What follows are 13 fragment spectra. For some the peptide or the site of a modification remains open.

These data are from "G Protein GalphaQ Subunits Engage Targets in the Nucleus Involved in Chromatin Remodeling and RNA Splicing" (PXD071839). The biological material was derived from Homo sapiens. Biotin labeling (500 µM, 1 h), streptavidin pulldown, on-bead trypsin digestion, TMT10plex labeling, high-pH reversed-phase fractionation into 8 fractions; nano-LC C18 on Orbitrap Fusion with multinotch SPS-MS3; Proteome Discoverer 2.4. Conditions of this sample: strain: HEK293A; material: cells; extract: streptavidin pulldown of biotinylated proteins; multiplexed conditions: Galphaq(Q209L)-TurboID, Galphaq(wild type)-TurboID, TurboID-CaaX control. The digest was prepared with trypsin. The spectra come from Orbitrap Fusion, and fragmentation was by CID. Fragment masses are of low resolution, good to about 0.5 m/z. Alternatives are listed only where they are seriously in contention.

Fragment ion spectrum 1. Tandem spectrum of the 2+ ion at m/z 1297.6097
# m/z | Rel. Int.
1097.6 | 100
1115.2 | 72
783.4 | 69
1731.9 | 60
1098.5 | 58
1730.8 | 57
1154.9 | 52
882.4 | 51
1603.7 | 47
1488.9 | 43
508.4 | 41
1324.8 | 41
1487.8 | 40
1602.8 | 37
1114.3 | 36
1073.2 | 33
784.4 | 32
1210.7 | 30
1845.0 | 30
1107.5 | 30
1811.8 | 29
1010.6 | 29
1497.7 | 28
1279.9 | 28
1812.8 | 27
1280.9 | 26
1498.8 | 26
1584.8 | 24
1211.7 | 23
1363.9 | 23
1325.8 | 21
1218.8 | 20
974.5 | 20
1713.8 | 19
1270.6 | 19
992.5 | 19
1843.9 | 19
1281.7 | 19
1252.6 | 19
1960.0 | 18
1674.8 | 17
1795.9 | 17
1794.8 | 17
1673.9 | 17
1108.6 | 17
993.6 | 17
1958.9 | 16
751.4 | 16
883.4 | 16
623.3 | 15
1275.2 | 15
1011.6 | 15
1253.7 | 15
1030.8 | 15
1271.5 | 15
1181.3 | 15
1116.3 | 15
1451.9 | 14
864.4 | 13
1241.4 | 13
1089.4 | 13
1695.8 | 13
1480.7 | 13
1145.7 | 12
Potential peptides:
#1 TGGAYGEDLGADYNLSQVC(cam)DGK(tmtpro), probability 99%
Assigned peaks: 508.4 -> y2 | 623.3 -> y3 | 783.4 -> y4 | 882.4 -> y5 | 1010.6 -> y6 | 1097.6 -> y7 | 1210.7 -> y8 | 1324.8 -> y9 | 1487.8 -> y10 | 1602.8 -> y11 | 1673.9 -> y12 | 1730.8 -> y13 | 1843.9 -> y14 | 1958.9 -> y15 | 1073.2 -> y17²⁺ | 1154.9 -> y18²⁺ | 1218.8 -> y20²⁺ | 751.4 -> b8 | 864.4 -> b9 | 992.5 -> b11 | 1107.5 -> b12 | 1270.6 -> b13 | 1497.7 -> b15 | 1584.8 -> b16 | 1811.8 -> b18 | 1713.8 -> y13-NH3 | 1145.7 -> y18-H2O²⁺ | 974.5 -> b11-H2O | 1252.6 -> b13-H2O | 1480.7 -> b15-NH3 | 1695.8 -> b17-NH3 | 1794.8 -> b18-NH3 | 784.4 -> y4 M+1 | 883.4 -> y5 M+1 | 1011.6 -> y6 M+1 | 1098.5 -> y7 M+1 | 1108.6 -> b12 M+1 | 1211.7 -> y8 M+1 | 1253.7 -> b13-H2O M+1 | 1271.5 -> b13 M+1 | 1325.8 -> y9 M+1 | 1488.9 -> y10 M+1 | 1498.8 -> b15 M+1 | 1674.8 -> y12 M+1 | 1731.9 -> y13 M+1 | 1795.9 -> b18-NH3 M+1 | 1812.8 -> b18 M+1 | 1960.0 -> y15 M+1

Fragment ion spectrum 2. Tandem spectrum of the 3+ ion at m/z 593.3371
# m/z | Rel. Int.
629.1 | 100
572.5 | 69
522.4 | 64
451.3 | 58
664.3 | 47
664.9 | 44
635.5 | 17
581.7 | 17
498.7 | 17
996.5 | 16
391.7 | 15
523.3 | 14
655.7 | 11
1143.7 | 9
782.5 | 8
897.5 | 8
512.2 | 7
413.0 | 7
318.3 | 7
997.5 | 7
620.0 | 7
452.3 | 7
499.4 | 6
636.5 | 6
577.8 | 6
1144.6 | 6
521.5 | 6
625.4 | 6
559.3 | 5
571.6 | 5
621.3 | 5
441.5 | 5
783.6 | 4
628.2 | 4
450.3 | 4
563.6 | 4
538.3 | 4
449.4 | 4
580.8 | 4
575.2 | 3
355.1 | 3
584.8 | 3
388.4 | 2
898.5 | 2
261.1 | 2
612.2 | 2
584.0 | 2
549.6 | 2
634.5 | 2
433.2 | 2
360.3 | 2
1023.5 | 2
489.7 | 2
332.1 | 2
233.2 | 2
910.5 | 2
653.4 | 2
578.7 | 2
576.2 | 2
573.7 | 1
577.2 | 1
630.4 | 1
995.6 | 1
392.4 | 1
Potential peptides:
#1 (tmtpro)-QYGN(deam)EVFLAK(tmtpro), probability 95%
Assigned peaks: 451.3 -> y1 | 522.4 -> y2 | 635.5 -> y3 | 782.5 -> y4 | 391.7 -> y4²⁺ | 441.5 -> y5²⁺ | 653.4 -> b3 | 897.5 -> b5 | 449.4 -> b5²⁺ | 996.5 -> b6 | 498.7 -> b6²⁺ | 1143.7 -> b7 | 572.5 -> b7²⁺ | 629.1 -> b8²⁺ | 664.3 -> b9²⁺ | 620.0 -> b8-H2O²⁺ | 655.7 -> b9-H2O²⁺ | 625.4 -> a3 | 452.3 -> y1 M+1 | 523.3 -> y2 M+1 | 636.5 -> y3 M+1 | 783.6 -> y4 M+1 | 898.5 -> b5 M+1 | 997.5 -> b6 M+1 | 1144.6 -> b7 M+1

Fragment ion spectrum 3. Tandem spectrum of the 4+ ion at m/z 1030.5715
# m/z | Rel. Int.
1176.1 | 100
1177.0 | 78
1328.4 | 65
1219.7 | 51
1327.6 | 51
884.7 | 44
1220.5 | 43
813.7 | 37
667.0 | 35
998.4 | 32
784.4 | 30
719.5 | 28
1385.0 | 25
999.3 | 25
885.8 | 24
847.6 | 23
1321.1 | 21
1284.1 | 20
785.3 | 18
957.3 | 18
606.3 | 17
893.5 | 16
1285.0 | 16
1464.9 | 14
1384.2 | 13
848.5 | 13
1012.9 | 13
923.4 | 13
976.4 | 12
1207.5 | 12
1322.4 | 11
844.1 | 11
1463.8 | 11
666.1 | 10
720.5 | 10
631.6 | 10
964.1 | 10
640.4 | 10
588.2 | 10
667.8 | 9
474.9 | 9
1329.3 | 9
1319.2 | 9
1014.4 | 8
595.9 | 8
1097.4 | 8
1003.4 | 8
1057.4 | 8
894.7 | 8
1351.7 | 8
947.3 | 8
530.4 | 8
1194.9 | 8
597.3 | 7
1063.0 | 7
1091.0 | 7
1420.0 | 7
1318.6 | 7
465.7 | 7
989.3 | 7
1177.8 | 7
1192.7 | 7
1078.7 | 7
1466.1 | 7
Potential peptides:
#1 (tmtpro)-ETAIQTEDSAISESPEEPLPN(deam)LK(tmtpro)PK(tmtpro)PNLR with an M+2 precursor, probability 55%
#2 (tmtpro)-ETAIQTEDSAISESPEEPLPNLK(tmtpro)PK(tmtpro)PN(deam)LR with an M+2 precursor, probability 35%
Assigned peaks for the leading candidate: 1176.1 -> y15²⁺ | 1219.7 -> y16²⁺ | 813.7 -> y16³⁺ | 1284.1 -> y17²⁺ | 1327.6 -> y18²⁺ | 1384.2 -> y19²⁺ | 1420.0 -> y20²⁺ | 947.3 -> y20³⁺ | 1014.4 -> y22³⁺ | 1091.0 -> y24³⁺ | 606.3 -> b3 | 719.5 -> b4 | 847.6 -> b5 | 1192.7 -> b8 | 1463.8 -> b11 | 923.4 -> y19³⁺ or b15-H2O²⁺ | 720.5 -> b4 M+1 | 848.5 -> b5 M+1

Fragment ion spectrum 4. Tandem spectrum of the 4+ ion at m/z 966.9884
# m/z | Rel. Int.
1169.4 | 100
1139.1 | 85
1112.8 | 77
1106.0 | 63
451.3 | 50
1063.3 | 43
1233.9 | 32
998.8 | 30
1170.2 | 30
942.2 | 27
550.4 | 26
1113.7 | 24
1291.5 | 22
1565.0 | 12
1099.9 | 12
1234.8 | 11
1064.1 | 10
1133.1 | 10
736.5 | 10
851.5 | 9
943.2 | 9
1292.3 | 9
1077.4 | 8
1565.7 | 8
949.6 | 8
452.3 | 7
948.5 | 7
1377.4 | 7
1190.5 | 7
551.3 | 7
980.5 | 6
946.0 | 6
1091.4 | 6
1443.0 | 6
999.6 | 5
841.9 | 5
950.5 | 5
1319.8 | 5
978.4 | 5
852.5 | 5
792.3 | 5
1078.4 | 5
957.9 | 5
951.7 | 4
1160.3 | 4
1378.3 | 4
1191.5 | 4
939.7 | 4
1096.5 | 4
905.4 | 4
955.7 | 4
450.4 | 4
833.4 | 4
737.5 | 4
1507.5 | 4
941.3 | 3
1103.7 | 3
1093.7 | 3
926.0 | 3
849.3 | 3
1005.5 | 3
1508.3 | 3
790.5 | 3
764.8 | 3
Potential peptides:
#1 (tmtpro)-ASQPDELTIEEHEVLEVIEDGDMEDWVK(tmtpro) with an M+1 precursor, probability 85%
#2 (tmtpro)-ASQ(deam)PDELTIEEHEVLEVIEDGDMEDWVK(tmtpro), probability 10%
The extra dalton could be deamidation or an isotope peak.
Assigned peaks for the leading candidate: 451.3 -> y1 | 550.4 -> y2 | 736.5 -> y3 | 851.5 -> y4 | 980.5 -> y5 | 1106.0 -> y16²⁺ | 942.2 -> b14²⁺ | 998.8 -> b15²⁺ | 1063.3 -> b16²⁺ | 1112.8 -> b17²⁺ | 1169.4 -> b18²⁺ | 1233.9 -> b19²⁺ | 1291.5 -> b20²⁺ | 1319.8 -> b21²⁺ | 1377.4 -> b22²⁺ | 1443.0 -> b23²⁺ | 1507.5 -> b24²⁺ | 1565.0 -> b25²⁺ | 833.4 -> y4-H2O | 452.3 -> y1 M+1 | 551.3 -> y2 M+1 | 737.5 -> y3 M+1 | 852.5 -> y4 M+1

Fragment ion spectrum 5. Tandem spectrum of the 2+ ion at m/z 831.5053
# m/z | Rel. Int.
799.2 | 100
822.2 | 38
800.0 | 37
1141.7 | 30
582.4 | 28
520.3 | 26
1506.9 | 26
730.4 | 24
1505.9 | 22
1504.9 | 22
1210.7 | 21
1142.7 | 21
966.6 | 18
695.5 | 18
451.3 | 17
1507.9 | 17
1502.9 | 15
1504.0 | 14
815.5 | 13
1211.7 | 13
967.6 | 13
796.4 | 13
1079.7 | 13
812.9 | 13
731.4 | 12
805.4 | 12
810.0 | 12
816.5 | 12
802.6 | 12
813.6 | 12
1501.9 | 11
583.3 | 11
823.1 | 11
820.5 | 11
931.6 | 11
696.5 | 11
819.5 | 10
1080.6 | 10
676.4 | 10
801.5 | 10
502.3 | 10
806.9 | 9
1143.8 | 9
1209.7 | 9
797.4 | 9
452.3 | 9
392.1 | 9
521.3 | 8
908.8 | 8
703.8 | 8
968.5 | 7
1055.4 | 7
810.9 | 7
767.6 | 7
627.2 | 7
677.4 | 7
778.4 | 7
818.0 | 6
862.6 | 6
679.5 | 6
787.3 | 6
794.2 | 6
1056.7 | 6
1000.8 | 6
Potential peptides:
#1 (tmtpro)-SQPLVHLMK(tmtpro) with an M+1 precursor, probability 98%
Assigned peaks: 451.3 -> y1 | 582.4 -> y2 | 695.5 -> y3 | 931.6 -> y5 | 1141.7 -> y7 | 392.1 -> b1 | 520.3 -> b2 | 730.4 -> b4 | 966.6 -> b6 | 1079.7 -> b7 | 1210.7 -> b8 | 815.5 -> y4-NH3 | 502.3 -> b2-H2O | 801.5 -> a5 | 822.2 -> parent-H2O²⁺ | 521.3 -> b2 M+1 | 583.3 -> y2 M+1 | 696.5 -> y3 M+1 | 731.4 -> b4 M+1 | 967.6 -> b6 M+1 | 1080.6 -> b7 M+1 | 1142.7 -> y7 M+1 | 1211.7 -> b8 M+1

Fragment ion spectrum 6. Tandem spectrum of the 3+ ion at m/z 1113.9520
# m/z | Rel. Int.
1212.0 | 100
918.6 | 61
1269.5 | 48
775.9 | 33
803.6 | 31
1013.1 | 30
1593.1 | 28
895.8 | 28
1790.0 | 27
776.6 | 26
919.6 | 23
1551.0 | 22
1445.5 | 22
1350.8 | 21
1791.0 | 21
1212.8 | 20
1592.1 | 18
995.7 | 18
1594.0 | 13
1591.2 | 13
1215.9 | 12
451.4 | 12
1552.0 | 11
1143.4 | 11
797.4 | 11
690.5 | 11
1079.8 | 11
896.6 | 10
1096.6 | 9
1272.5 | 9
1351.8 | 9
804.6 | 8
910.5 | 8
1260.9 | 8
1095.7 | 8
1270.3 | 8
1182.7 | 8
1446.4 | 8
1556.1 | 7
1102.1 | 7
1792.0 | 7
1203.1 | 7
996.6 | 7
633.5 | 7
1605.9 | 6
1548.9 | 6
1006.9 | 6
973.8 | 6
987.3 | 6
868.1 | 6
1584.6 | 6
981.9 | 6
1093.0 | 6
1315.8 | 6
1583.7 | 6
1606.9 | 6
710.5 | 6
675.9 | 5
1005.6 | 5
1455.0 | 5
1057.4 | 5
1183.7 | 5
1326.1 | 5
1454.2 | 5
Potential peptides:
#1 (tmtpro)-QGSLIN(deam)SLK(tmtpro)PSGPTPASGQLSSGDK(tmtpro), probability 98%
Assigned peaks: 451.4 -> y1 | 710.5 -> y4 | 797.4 -> y5 | 910.5 -> y6 | 1095.7 -> y8 | 1182.7 -> y9 | 1350.8 -> y11 | 675.9 -> y11²⁺ | 1548.9 -> y13 | 1605.9 -> y14 | 1790.0 -> y16 | 895.8 -> y16²⁺ | 1212.0 -> y19²⁺ | 1269.5 -> y20²⁺ | 1454.2 -> y24²⁺ | 690.5 -> b4 | 918.6 -> b6 | 1005.6 -> b7 | 1551.0 -> b9 | 775.9 -> b9²⁺ | 868.1 -> b11²⁺ | 995.7 -> b14²⁺ | 1079.8 -> b16²⁺ | 1215.9 -> b19²⁺ | 1272.5 -> b20²⁺ | 1315.8 -> b21²⁺ | 803.6 -> y14²⁺ or b5 | 1445.5 -> b24²⁺ or y24-H2O²⁺ | 919.6 -> b6 M+1 | 1183.7 -> y9 M+1 | 1351.8 -> y11 M+1 | 1552.0 -> b9 M+1 | 1606.9 -> y14 M+1 | 1791.0 -> y16 M+1

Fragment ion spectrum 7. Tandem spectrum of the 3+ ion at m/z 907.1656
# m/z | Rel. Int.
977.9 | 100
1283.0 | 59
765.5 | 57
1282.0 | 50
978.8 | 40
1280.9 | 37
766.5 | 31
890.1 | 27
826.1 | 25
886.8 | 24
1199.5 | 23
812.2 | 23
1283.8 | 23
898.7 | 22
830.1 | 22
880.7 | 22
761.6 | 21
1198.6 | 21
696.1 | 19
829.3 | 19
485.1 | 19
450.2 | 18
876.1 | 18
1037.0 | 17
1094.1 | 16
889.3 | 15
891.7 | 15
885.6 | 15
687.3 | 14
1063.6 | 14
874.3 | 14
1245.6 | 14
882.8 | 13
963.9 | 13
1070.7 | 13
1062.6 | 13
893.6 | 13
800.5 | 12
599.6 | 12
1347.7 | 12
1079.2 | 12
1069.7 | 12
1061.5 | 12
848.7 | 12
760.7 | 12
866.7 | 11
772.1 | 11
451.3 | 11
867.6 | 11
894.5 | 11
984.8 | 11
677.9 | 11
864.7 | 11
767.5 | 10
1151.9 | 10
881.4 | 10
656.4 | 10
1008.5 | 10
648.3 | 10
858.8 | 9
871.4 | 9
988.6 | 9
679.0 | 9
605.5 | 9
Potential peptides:
#1 (tmtpro)-IDDYEEEPILK(tmtpro)PGC(cam)K(tmtpro) with an M+1 precursor, probability 99%
Assigned peaks: 765.5 -> y4 | 890.1 -> y10²⁺ | 1069.7 -> b6 | 1198.6 -> b7 | 977.9 -> b11²⁺ | 599.6 -> y5²⁺ or b7²⁺ | 648.3 -> b3 or b8²⁺ | 766.5 -> y4 M+1

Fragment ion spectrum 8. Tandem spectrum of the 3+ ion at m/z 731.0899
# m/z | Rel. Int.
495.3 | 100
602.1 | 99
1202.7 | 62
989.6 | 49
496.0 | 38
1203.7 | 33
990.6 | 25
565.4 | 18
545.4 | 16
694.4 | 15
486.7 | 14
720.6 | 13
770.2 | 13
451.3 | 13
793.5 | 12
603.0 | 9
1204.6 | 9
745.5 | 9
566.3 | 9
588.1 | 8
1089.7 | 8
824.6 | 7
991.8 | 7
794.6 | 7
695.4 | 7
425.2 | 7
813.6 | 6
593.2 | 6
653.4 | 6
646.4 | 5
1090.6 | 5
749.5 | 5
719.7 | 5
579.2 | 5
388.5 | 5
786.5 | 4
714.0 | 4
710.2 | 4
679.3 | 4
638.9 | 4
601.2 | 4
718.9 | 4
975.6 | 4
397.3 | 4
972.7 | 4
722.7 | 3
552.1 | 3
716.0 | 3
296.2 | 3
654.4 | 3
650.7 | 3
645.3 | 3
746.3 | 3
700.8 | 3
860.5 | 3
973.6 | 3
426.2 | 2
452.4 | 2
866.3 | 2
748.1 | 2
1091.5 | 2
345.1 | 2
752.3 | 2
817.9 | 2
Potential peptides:
#1 (tmtpro)-ILDVN(deam)DNIPVVENK(tmtpro), probability 95%
Assigned peaks: 451.3 -> y1 | 565.4 -> y2 | 694.4 -> y3 | 793.5 -> y4 | 397.3 -> y4²⁺ | 989.6 -> y6 | 495.3 -> y6²⁺ | 646.4 -> b3 | 745.5 -> b4 | 860.5 -> b5 | 975.6 -> b6 | 1089.7 -> b7 | 545.4 -> b7²⁺ | 1202.7 -> b8 | 602.1 -> b8²⁺ | 749.5 -> b11²⁺ | 452.4 -> y1 M+1 | 566.3 -> y2 M+1 | 695.4 -> y3 M+1 | 746.3 -> b4 M+1 | 794.6 -> y4 M+1 | 990.6 -> y6 M+1 | 1090.6 -> b7 M+1 | 1203.7 -> b8 M+1

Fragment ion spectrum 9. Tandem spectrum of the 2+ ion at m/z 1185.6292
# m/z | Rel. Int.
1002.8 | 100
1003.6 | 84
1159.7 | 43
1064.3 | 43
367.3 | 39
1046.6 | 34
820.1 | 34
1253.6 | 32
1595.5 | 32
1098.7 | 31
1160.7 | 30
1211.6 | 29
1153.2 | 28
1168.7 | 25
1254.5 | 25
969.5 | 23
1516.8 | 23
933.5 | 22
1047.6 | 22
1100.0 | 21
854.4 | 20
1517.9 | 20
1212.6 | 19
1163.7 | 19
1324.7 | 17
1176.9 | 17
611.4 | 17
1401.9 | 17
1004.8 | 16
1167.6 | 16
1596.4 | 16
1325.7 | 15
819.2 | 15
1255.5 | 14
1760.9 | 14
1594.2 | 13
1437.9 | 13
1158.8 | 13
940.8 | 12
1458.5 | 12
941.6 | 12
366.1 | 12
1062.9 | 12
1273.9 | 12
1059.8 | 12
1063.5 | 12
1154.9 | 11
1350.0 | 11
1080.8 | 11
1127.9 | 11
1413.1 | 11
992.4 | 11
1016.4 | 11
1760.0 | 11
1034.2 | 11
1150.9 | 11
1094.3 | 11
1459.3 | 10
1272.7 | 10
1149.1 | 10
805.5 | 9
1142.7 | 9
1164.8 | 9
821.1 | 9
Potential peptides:
#1 (tmtpro)-LEEEQIILEDQN(deam)C(cam)K(tmtpro), probability 85%
#2 (tmtpro)-LEEEQIILEDQ(deam)NC(cam)K(tmtpro), probability 15%
Same sequence; the site is what is uncertain.
Assigned peaks for the leading candidate: 611.4 -> y2 | 854.4 -> y4 | 969.5 -> y5 | 1098.7 -> y6 | 1211.6 -> y7 | 1324.7 -> y8 | 1437.9 -> y9 | 805.5 -> b4 | 933.5 -> b5 | 1046.6 -> b6 | 1159.7 -> b7 | 1272.7 -> b8 | 1401.9 -> b9 | 1516.8 -> b10 | 1760.0 -> b12 | 1142.7 -> b7-NH3 | 1047.6 -> b6 M+1 | 1160.7 -> b7 M+1 | 1212.6 -> y7 M+1 | 1325.7 -> y8 M+1 | 1517.9 -> b10 M+1 | 1760.9 -> b12 M+1

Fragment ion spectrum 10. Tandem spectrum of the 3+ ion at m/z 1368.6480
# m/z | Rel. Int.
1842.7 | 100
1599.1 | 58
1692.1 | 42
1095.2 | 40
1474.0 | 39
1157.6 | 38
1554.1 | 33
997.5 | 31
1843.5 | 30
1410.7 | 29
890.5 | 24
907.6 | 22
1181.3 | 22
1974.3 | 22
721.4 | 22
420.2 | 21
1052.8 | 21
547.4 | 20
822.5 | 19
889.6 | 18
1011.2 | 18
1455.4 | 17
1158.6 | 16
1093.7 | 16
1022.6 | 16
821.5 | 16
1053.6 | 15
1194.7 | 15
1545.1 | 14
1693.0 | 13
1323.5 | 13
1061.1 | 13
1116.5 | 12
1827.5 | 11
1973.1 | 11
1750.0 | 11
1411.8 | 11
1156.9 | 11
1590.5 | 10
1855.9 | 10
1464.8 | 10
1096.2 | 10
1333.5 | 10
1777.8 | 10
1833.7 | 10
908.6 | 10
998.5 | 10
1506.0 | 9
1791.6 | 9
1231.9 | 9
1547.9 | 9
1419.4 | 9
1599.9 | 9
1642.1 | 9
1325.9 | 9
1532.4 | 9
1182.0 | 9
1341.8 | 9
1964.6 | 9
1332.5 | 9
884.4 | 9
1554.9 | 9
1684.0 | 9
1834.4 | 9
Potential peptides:
#1 (tmtpro)-N(deam)GEDYIC(cam)PNC(cam)TILQVQDETHSETADQQEAK(tmtpro) with an M+1 precursor, probability 90%
Assigned peaks: 907.6 -> y5 | 1022.6 -> y6 | 1093.7 -> y7 | 547.4 -> y7²⁺ | 1194.7 -> y8 | 1410.7 -> y10 | 1547.9 -> y11 | 1777.8 -> y13 | 1011.2 -> y15²⁺ | 1181.3 -> y18²⁺ | 1474.0 -> y23²⁺ | 1554.1 -> y24²⁺ | 1692.1 -> y26²⁺ | 1842.7 -> y29²⁺ | 420.2 -> b1 | 721.4 -> b4 | 884.4 -> b5 | 997.5 -> b6 | 1157.6 -> b7 | 1855.9 -> b13 | 1455.4 -> b22²⁺ | 1506.0 -> b23²⁺ | 1599.1 -> b25²⁺ | 1791.6 -> b28²⁺ | 890.5 -> y5-NH3 | 1464.8 -> y23-H2O²⁺ | 1532.4 -> b24-H2O²⁺ | 889.6 -> y13²⁺ or y5-H2O | 908.6 -> y5 M+1 | 998.5 -> b6 M+1 | 1158.6 -> b7 M+1 | 1411.8 -> y10 M+1

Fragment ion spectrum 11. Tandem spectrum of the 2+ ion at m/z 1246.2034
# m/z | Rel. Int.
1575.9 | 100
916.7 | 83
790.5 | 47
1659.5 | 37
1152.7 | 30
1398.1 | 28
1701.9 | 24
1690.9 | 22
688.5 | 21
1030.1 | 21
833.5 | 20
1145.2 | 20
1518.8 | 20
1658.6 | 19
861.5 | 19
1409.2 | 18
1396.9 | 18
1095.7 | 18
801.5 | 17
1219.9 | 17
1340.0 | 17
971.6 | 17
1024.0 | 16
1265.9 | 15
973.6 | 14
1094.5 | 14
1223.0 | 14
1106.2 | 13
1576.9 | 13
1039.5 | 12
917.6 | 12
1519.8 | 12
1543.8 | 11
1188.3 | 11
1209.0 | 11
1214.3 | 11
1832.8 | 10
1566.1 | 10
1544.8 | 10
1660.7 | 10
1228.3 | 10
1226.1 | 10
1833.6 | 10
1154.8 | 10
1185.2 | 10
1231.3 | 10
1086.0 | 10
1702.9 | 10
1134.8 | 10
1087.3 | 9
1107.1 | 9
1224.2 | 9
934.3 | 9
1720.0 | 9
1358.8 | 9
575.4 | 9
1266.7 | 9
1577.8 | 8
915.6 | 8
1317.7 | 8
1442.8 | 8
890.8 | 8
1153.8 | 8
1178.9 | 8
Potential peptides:
#1 (tmtpro)-AAGALLN(deam)GPPQFSTAPEIK(tmtpro), probability 90%
Assigned peaks: 790.5 -> y4 | 861.5 -> y5 | 1518.8 -> y11 | 1575.9 -> y12 | 1690.9 -> y13 | 575.4 -> b4 | 688.5 -> b5 | 801.5 -> b6 | 916.7 -> b7 | 973.6 -> b8 | 1442.8 -> b12 | 1701.9 -> b15 | 917.6 -> b7 M+1 | 1519.8 -> y11 M+1 | 1576.9 -> y12 M+1 | 1702.9 -> b15 M+1

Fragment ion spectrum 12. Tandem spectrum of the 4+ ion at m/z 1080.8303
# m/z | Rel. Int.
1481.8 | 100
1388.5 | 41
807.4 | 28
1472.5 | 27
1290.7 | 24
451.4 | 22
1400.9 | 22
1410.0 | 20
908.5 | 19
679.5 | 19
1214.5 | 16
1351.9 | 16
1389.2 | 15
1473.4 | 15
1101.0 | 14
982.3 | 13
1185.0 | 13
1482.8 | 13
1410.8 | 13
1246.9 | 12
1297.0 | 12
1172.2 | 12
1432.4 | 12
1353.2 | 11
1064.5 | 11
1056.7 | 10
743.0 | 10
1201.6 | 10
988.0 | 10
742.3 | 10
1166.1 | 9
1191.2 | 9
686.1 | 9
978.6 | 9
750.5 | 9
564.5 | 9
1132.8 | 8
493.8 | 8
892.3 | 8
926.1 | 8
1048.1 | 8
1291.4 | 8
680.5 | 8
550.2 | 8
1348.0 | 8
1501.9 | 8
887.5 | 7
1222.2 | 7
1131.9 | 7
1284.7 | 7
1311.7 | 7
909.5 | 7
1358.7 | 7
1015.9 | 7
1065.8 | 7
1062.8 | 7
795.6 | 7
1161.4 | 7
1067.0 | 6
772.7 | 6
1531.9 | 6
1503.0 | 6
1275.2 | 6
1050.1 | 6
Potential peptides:
#1 (tmtpro)-LEILNVLSDSLPLADDVDLQ(deam)HVASVTDSFTGADLK(tmtpro), probability 50%
#2 (tmtpro)-LEILNVLSDSLPLADDVDLQHVASVTDSFTGADLK(tmtpro) with an M+1 precursor, probability 20%
#3 (tmtpro)-LEILN(deam)VLSDSLPLADDVDLQHVASVTDSFTGADLK(tmtpro), probability 5%
Assigned peaks for the leading candidate: 451.4 -> y1 | 564.5 -> y2 | 679.5 -> y3 | 750.5 -> y4 | 807.4 -> y5 | 908.5 -> y6 | 1358.7 -> y10 | 887.5 -> b5 | 1501.9 -> b11 | 1056.7 -> b17²⁺ | 1389.2 -> b23²⁺ | 1432.4 -> b24²⁺ | 1481.8 -> b25²⁺ | 1284.7 -> b9-NH3 | 680.5 -> y3 M+1 | 909.5 -> y6 M+1 | 1503.0 -> b11 M+1

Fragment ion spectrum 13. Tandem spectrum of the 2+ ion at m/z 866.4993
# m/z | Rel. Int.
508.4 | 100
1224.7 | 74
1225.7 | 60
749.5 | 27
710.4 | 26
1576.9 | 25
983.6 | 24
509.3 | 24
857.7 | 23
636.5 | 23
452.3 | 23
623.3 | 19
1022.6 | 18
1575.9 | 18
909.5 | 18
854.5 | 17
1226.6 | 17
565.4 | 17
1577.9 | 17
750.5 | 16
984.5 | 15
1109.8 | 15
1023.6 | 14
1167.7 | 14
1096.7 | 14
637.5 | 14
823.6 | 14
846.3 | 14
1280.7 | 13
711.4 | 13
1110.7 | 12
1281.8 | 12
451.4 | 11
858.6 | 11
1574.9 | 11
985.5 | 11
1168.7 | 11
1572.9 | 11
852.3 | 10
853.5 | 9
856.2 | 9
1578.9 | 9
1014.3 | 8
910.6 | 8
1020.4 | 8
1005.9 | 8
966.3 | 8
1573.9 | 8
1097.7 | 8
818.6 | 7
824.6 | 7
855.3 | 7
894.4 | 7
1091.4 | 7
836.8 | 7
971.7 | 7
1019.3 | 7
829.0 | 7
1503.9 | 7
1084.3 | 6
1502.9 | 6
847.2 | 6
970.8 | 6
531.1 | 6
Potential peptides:
#1 (tmtpro)-FLALC(cam)ISN(deam)GK(tmtpro), probability 99%
Assigned peaks: 451.4 -> y1 | 508.4 -> y2 | 623.3 -> y3 | 710.4 -> y4 | 823.6 -> y5 | 983.6 -> y6 | 1096.7 -> y7 | 1167.7 -> y8 | 1280.7 -> y9 | 452.3 -> b1 | 565.4 -> b2 | 636.5 -> b3 | 749.5 -> b4 | 909.5 -> b5 | 1022.6 -> b6 | 1109.8 -> b7 | 1224.7 -> b8 | 857.7 -> parent-H2O²⁺ | 509.3 -> y2 M+1 | 711.4 -> y4 M+1 | 750.5 -> b4 M+1 | 824.6 -> y5 M+1 | 910.6 -> b5 M+1 | 984.5 -> y6 M+1 | 1023.6 -> b6 M+1 | 1097.7 -> y7 M+1 | 1110.7 -> b7 M+1 | 1168.7 -> y8 M+1 | 1225.7 -> b8 M+1